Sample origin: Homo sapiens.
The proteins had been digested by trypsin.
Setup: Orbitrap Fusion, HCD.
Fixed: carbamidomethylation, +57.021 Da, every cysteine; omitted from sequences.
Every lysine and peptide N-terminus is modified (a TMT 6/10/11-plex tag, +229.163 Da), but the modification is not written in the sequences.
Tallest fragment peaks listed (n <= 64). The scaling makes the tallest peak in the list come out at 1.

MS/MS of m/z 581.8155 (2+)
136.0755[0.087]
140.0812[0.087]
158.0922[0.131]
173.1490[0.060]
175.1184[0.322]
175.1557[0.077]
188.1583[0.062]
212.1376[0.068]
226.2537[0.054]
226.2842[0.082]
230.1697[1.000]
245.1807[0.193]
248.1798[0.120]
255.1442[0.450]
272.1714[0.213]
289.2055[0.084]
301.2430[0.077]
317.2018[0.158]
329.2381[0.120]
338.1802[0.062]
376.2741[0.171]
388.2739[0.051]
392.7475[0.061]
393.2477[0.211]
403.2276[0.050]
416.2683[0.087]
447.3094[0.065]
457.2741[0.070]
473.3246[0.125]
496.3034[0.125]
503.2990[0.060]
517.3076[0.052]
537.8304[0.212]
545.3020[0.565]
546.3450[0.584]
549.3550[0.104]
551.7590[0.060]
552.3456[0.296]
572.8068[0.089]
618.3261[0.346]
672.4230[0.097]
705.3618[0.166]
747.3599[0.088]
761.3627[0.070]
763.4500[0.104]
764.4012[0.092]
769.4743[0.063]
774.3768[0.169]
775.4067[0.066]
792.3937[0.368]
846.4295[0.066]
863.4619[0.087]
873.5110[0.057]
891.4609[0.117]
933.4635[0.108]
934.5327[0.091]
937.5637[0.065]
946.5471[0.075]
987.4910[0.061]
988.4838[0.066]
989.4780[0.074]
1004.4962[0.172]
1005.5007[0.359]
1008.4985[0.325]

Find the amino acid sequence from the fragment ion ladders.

Neutral mass 1161.616 Da (precursor m/z 581.8155, 2+).

The y series is read from the C-terminus and starts from water plus a proton (19.018):
y1 175.1184: +156.1006 = R
y2 272.1714: +97.0530 = P
y 545.3020: +273.1306 = maybe C(+57.02) + L/I, or S + W; order not shown
y 747.3599: +202.0579 = maybe A + M, or D + S; order not shown
y 846.4295: +99.0696 = V
From the final y ion to the full peptide (MH+): 316.19 = S with the terminal +229.16

In the b series, reading runs from the N-terminus and begins at a proton (1.007):
b1 317.2018: +316.1945 = S with the terminal +229.16
b2 416.2683: +99.0665 = V
b3 503.2990: +87.0307 = S
b4 618.3261: +115.0271 = D
b5 705.3618: +87.0357 = S
b6 792.3937: +87.0319 = S
b7 891.4609: +99.0672 = V
What is left from the last b ion to MH+ less water: 253.15 = maybe P + R; order not shown

The matched peptide is SVSDSSVPR, calculated mass 1161.619 Da.

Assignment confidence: 99%
Assigned peaks: {"y1-17": 158.09, "y1": 175.12, "tag ion": 230.17, "y2-17": 255.14, "y2": 272.17, "a1": 289.21, "b1": 317.20, "a2": 388.27, "b2": 416.27, "b3": 503.30, "y5": 545.30, "precursor-18^2": 572.81, "b4": 618.33, "b5": 705.36, "y7": 747.36, "a6": 764.40, "b6-18": 774.38, "b6": 792.39, "y8": 846.43, "a7": 863.46, "b7": 891.46}